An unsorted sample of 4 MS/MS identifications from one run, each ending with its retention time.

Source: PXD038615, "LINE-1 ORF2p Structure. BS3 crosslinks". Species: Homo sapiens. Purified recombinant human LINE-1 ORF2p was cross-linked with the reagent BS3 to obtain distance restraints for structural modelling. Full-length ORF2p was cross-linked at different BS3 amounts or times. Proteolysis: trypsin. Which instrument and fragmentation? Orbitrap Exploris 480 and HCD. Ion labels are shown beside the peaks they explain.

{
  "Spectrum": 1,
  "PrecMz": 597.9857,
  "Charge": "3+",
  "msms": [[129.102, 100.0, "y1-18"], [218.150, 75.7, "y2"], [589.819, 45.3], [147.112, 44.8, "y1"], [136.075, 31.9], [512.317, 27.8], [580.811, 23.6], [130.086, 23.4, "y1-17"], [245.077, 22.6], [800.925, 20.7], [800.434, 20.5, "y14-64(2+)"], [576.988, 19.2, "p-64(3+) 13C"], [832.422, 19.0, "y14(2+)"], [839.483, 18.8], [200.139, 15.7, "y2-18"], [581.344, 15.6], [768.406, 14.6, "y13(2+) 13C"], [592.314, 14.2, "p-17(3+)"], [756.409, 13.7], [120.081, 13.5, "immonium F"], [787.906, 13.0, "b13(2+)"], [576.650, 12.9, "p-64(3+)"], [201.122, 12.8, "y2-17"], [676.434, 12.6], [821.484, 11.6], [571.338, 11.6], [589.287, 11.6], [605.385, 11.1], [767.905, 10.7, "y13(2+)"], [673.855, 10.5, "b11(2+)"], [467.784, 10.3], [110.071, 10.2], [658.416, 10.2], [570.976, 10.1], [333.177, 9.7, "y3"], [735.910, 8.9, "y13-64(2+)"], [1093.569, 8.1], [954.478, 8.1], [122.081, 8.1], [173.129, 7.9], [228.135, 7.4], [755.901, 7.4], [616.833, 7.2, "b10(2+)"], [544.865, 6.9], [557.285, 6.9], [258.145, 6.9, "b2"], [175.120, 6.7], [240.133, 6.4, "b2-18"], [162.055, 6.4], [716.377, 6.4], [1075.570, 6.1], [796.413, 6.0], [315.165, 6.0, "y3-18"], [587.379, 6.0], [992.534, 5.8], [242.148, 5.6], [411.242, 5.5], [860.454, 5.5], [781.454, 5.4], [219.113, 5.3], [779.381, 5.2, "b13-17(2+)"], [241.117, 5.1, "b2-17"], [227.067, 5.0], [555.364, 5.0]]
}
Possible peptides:
1) KENFRPISLM[Oxidation]NIDAK - 99%
RT (min): 22.8

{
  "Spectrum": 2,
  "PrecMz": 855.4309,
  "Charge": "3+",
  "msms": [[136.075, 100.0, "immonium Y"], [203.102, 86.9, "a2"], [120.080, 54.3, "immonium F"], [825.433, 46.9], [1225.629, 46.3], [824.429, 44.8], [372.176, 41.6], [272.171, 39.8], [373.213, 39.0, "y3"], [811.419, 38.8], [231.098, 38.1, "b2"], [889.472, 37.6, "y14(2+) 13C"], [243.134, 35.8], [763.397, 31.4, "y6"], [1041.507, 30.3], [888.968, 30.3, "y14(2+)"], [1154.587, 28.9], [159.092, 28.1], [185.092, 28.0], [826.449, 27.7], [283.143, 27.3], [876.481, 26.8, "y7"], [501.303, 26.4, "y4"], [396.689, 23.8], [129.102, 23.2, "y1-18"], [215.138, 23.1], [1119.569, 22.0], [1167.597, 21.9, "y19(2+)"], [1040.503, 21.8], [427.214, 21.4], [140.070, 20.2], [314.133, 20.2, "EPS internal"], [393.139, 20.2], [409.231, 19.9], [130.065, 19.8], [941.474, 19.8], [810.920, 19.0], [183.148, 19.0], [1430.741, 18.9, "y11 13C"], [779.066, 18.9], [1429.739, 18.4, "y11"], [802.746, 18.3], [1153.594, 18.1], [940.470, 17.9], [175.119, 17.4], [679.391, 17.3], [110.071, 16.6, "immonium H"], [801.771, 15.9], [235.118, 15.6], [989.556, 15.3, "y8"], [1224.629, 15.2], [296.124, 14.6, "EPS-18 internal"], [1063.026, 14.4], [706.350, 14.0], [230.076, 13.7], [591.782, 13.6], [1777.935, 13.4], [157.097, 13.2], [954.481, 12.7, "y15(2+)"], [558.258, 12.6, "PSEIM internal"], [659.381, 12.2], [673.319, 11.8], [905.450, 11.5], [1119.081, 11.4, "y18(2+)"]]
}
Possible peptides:
1) TEPSEIMPHIYNYLIFDKPEK - 99%
Probably mixed in: LEEIALTDPYFIER/2 at m/z 854.94, with 175.119 [y1] | 243.134 [b2] | 372.176 [b3] | 824.429 [y6] | 1040.503 [y8] | 1153.594 [y9] | 1224.629 [y10]
RT (min): 32.1

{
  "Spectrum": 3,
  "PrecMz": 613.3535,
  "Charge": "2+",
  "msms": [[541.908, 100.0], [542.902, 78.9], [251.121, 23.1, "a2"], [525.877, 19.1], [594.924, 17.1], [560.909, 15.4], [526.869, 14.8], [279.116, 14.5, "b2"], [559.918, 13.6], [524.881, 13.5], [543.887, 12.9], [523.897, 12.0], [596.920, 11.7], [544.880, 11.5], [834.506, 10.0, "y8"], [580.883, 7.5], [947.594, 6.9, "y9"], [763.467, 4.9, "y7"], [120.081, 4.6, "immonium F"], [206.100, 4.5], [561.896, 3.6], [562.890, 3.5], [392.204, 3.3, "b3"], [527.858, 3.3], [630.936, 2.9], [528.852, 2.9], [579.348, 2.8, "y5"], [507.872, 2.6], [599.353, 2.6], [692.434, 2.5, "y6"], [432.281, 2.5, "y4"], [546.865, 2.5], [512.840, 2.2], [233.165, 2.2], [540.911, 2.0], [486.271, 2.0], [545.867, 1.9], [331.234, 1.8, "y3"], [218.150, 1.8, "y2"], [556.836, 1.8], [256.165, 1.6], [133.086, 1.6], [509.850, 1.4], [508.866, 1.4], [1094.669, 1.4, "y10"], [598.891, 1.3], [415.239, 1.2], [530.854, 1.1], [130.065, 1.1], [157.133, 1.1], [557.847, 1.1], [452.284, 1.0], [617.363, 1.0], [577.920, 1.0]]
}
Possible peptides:
1) MFIAALFTIAK - 99%
RT (min): 38.0

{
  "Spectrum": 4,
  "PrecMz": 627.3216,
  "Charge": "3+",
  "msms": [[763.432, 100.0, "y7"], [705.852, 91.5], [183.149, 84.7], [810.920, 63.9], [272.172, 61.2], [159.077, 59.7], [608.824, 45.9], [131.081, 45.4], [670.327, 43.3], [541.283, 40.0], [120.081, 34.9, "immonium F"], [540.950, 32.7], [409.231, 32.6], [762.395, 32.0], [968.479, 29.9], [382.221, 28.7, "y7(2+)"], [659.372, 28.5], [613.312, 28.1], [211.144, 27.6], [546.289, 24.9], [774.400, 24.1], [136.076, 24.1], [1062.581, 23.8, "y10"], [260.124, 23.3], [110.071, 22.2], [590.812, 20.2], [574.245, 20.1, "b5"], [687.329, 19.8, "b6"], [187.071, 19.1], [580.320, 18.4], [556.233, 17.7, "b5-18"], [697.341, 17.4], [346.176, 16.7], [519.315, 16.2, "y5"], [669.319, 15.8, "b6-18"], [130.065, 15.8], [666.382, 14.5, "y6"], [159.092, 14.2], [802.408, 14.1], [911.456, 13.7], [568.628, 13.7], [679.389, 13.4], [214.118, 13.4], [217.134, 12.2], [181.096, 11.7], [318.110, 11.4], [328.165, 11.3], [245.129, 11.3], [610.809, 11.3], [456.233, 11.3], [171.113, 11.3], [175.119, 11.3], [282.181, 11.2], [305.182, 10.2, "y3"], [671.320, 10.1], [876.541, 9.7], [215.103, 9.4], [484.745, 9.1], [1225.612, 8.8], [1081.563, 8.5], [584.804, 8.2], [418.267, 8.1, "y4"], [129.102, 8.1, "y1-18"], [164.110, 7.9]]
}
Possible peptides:
1) QTESQIMGELPFTIASK - 99%
RT (min): 31.5